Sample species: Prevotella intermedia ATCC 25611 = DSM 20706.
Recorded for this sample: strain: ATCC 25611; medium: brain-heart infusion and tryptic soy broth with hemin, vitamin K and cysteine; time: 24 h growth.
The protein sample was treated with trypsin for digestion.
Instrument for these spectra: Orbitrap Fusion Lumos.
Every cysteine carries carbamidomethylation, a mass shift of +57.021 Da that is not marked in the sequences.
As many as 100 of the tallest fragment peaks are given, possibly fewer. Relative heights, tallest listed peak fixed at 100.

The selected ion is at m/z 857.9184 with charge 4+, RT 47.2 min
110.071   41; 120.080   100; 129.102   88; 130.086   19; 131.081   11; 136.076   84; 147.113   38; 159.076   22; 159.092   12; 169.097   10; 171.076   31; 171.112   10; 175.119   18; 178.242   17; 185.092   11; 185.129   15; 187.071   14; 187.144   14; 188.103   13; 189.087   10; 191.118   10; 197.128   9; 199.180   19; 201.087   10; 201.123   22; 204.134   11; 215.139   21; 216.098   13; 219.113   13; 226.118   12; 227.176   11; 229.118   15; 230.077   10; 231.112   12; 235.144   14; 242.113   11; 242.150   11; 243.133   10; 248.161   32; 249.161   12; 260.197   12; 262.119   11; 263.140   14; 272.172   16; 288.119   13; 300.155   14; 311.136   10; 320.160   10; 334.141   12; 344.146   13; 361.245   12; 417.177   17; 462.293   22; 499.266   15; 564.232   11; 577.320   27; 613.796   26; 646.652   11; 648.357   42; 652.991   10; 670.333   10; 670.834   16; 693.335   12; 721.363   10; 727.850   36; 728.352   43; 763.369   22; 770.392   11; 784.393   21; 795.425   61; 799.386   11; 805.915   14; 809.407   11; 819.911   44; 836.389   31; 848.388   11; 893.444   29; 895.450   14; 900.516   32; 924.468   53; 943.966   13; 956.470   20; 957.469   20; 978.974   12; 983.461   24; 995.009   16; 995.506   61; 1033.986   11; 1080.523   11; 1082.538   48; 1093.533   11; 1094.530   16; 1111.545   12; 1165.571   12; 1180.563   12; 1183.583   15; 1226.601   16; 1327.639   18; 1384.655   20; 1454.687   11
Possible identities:
* LLQHNDDFKDIDIAFTSAGGSTSAEFADTITK 0.99
Theoretical neutral mass: 3427.6420 Da | Precursor mass error: +0.7 ppm | Explained intensity: 69% | Bond coverage: 26 of 31 | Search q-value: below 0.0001 | Species: Prevotella intermedia | Measured neutral mass: 3427.644 Da | Order taken from the database: Q3-D6, G20-S21
Identified fragments: 120.080 is immonium F; 129.102 is y1-H2O+; 995.506 is y9+; 795.425 is y7+; 924.468 is y8+; 1082.538 is y10+; 819.911 is b14++; 728.352 is y15++; 648.357 is y6+; 110.071 is immonium H; 147.113 is y1+; 727.850 is b12++; 248.161 is y2+; 836.389 is b7+; 171.076 is internal TS-H2O; 893.444 is b15++; 577.320 is y5+; 613.796 is b10++; 983.461 is b8+; 159.076 is internal SA; 462.293 is y4+; 201.123 is internal DI-CO; 215.139 is internal TI; 784.393 is b13++; 1384.655 is y14+; 130.086 is y1-NH3+; 199.180 is a2+; 1327.639 is y13+; 1094.530 is b9-NH3+; 670.834 is b11++ isotope; 229.118 is internal DI; 185.129 is internal IA; 1183.583 is y11+; 187.071 is internal AD; 187.144 is internal TI-CO; 300.155 is internal DIA; 344.146 is internal DID; 219.113 is internal AF; 216.098 is internal SAG; 943.966 is b16++; 288.119 is internal SAE; 334.141 is internal FAD; 361.245 is y3+; 1165.571 is y11-H2O+; 1111.545 is b9+; 978.974 is b17-NH3++; 227.176 is b2+; 242.150 is internal LQ; 1093.533 is b9-H2O+; 1454.687 is b12+; 131.081 is internal SA-CO; 670.333 is b11++; 191.118 is internal AF-CO; 320.160 is internal AFT; 189.087 is internal TS; 230.077 is internal ND; 721.363 is b6+; 201.087 is internal AE; 197.128 is internal TI-H2O